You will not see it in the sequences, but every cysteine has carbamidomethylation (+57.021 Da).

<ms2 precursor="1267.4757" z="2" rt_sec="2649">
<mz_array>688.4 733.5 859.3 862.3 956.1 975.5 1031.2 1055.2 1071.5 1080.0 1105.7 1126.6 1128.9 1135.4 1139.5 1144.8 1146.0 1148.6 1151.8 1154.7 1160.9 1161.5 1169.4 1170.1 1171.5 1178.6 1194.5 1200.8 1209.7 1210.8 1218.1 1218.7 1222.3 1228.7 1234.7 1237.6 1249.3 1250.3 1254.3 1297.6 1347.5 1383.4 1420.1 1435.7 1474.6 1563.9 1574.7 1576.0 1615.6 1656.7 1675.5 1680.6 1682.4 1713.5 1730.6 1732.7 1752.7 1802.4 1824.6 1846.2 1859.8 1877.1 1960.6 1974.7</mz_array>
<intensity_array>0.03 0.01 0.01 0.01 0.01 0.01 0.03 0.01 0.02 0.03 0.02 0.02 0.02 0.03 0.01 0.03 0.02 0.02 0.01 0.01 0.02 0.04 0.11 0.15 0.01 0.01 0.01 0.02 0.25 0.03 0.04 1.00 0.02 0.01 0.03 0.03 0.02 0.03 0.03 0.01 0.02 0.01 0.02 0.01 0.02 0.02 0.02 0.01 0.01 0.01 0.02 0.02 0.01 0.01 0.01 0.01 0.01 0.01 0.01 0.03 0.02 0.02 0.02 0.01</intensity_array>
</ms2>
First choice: DMEAIS(+79.97)EDTDFEEEDEIT(+79.97)KK - fair, 75%; or DMEAIS(+79.97)EDT(+79.97)DFEEEDEITKK - speculative, 10%; or other - speculative, 15%
Source protein: AT-rich interactive domain-containing protein 4B (Arid4b, A2CG63)
Species: Mus musculus
Measured neutral mass: 2532.937 Da
Peak identities, assuming the first: y17-H3PO4²⁺ 1031.2, y17²⁺ 1080.0, y18-H2O²⁺ 1135.4, y18²⁺ 1144.8, b10-H2O 1169.4, y19²⁺ 1209.7, parent-H3PO4²⁺ 1218.7, b13-H2O 1574.7

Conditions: The analysed material came from Mus musculus. Sample details: run type: fraction series; material: testis; extract: phosphopeptides, SCX-IMAC enrichment; fraction: 9. Proteins were cut into peptides with trypsin. Instrument: LTQ Orbitrap; fragmentation: CID. Fragment masses are of low resolution, good to about 0.5 m/z.